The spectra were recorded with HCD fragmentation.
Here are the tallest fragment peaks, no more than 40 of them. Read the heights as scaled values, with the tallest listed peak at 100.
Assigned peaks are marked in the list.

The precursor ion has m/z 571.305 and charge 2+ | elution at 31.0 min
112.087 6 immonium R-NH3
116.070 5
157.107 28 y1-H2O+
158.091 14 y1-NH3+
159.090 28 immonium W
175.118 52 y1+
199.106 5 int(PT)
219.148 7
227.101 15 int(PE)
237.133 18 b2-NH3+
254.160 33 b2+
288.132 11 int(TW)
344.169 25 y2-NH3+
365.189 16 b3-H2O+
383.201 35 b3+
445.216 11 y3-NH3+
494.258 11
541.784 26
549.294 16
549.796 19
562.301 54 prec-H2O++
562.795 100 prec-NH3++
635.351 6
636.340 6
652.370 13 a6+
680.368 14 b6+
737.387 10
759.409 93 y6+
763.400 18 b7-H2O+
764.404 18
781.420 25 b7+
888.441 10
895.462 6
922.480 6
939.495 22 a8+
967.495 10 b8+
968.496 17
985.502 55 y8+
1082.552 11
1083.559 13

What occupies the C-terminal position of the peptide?
Arginine, R.

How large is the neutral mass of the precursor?
Result 1140.595 Da; calc: (m/z − 1.00728) × 2.

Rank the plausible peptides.
RPEPTVTWR [very high, 99%]

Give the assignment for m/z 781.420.
m/z 781.420 is identified as b7+, representing the first 7 residues (RPEPTVT), charge 1+.

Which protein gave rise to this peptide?
Neurotrimin (NTM, Q9P121), residues 162 to 170 (shared; other genes: 2).

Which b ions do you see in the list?
b2, b3, b6, b7 and b8.